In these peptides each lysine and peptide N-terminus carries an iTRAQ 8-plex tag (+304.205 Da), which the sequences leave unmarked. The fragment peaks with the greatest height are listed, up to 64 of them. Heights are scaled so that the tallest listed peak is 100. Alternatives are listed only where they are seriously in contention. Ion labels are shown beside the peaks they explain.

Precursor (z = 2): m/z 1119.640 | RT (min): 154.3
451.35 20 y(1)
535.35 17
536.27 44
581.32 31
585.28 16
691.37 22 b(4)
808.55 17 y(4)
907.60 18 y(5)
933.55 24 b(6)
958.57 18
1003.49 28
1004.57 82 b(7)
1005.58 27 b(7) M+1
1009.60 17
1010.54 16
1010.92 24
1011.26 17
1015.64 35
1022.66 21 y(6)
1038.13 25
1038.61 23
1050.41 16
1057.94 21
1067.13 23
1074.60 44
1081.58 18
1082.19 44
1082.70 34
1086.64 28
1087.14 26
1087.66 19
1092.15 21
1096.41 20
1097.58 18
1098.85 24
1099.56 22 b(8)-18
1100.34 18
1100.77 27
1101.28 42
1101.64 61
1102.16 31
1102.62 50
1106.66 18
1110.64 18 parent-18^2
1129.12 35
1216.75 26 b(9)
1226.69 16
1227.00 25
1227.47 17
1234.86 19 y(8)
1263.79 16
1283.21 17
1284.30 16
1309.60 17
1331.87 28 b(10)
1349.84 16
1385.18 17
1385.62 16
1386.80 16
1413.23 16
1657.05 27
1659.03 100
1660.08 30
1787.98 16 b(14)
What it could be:
1. SLADELALVDVLEDK (99%)
Mods: only the fixed ones
Share of listed intensity explained: 22%
Bonds covered: 7 of 14
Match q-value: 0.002
Species: Rattus norvegicus
Neutral mass: 2237.265 Da
Order not shown by the fragments: S1-D4, E5-L6, L8-V9, L12-D14

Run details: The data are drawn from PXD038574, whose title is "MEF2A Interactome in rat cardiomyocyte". The sample derives from Rattus norvegicus. Protein cleavage by trypsin. Peptides were fragmented with CID and the spectra were recorded on Orbitrap Fusion. Fragment m/z values are accurate only to about 0.5.